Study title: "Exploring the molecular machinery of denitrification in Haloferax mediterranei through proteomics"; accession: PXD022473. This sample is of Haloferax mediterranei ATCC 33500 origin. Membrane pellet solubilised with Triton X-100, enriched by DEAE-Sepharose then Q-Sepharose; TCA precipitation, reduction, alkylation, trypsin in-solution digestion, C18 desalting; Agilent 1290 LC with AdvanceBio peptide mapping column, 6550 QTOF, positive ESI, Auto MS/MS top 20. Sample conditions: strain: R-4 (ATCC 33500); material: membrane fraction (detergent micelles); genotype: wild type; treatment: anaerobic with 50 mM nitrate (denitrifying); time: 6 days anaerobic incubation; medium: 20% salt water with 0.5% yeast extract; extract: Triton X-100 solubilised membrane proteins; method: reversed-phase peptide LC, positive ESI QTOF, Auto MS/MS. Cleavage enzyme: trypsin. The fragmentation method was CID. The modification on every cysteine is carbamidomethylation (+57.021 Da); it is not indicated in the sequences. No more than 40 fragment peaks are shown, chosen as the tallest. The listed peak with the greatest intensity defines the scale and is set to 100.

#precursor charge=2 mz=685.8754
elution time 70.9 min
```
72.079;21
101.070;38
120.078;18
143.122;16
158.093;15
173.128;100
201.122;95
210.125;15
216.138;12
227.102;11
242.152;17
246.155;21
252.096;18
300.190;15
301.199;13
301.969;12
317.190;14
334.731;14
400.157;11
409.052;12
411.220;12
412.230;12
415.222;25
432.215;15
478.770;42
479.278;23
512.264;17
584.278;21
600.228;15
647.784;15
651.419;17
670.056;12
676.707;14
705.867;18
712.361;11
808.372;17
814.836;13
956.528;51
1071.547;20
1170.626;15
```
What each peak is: 246.155 y2+ +AR | 317.190 y3+ +A | 956.528 y9+ | 478.770 y9++ | 1071.547 y10+ +D | 1170.626 y11+ +V | 201.122 b2+ +TV | 300.190 b3+ +V | 415.222 b4+ +D | 512.264 b5+ +P | 158.093 y1-NH3+ | 173.128 a2+ | 411.220 int(VVDP) | 72.079 V immonium | 101.070 Q immonium
Leading candidate: TVVDPGMLQLAAR
Probability correct: 99%
Modifications: none
Elemental formula: C59H103N17O18S
Error: -1.8 ppm
Bonds covered: 6 of 12
Order not fixed by the main ion series: T1-V2, G6-L10, A12-R13